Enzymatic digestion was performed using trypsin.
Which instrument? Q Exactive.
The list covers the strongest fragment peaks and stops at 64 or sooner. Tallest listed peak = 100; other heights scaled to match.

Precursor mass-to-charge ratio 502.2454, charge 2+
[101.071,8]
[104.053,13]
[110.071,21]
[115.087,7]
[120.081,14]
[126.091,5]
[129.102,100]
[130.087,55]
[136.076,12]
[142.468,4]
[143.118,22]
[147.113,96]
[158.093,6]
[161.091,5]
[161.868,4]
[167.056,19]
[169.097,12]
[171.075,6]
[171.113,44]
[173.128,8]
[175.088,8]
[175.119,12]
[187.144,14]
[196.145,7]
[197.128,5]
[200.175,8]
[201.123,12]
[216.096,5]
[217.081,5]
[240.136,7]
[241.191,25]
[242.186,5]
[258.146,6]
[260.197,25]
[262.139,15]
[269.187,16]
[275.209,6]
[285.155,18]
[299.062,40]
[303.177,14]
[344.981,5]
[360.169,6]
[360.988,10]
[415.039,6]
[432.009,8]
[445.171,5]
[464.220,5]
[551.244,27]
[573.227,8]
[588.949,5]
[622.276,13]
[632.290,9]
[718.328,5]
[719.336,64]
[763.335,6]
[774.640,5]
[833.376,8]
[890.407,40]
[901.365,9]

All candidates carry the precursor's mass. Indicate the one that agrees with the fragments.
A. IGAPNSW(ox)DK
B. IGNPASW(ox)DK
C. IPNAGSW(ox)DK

Answer: B (IGNPASW(ox)DK).

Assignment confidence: strong
What each peak is: y1-H2O+ = 129.102; y1-NH3+ = 130.087; a2+ = 143.118; y1+ = 147.113; int. PA = 169.097; b2+ = 171.113; y2+ = 262.139; b3+ = 285.155; y6++ = 360.169; y3+ = 464.220; y4+ = 551.244; int. PASW(ox)D = 573.227; y5+ = 622.276; y6+ = 719.336; y7+ = 833.376; y8+ = 890.407